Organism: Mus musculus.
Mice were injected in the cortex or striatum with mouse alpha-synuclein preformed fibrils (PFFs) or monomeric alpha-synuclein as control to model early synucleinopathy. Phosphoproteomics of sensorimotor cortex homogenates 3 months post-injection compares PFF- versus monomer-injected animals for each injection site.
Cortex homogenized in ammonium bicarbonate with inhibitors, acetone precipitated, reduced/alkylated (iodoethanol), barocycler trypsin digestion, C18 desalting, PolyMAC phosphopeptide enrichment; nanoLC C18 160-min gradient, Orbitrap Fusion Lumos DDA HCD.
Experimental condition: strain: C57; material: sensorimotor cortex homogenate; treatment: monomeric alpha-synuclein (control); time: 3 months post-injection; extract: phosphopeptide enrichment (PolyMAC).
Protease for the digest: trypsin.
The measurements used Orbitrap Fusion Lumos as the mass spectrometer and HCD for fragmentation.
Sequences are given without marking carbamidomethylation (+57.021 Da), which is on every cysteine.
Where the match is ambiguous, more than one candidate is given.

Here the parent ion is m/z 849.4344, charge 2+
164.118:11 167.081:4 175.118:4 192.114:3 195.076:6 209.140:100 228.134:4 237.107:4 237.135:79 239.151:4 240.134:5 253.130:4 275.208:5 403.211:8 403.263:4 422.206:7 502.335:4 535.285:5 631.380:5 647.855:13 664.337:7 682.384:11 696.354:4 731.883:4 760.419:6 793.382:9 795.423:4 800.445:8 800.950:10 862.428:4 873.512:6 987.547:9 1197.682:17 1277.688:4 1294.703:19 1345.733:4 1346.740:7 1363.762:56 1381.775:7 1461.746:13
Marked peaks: a2 = 209.14, int LN = 228.13, b2 = 237.14, y2 = 275.21, b4-H3PO4 = 403.21, y3 = 403.26, y4 = 502.34, y5 = 631.38, y12-H3PO4++ = 682.38, int PLNLEE = 696.35, y6 = 760.42, p-H3PO4++ = 800.45, p-H3PO4++ 13C = 800.95, y7 = 873.51, y8 = 987.55, y10 = 1197.68, y12-H3PO4 = 1363.76, y12 = 1461.75
Proposed sequence: HVPS(ph)PLNLEEVQKK (99%)
PTMs: phosphorylation on S4
Chemical formula: C72H121N20O25P
Calculated mass: 1696.8549 Da
Precursor mass error: -0.4 ppm
Share of listed intensity explained: 72%
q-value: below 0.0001
Source protein: SH3-containing GRB2-like protein 3-interacting protein 1 (Sgip1, Q8VD37)
Residues: 368-381
Precursor neutral mass: 1696.854 Da
Order taken from the database: H1-V2, P3-S4, P5-L6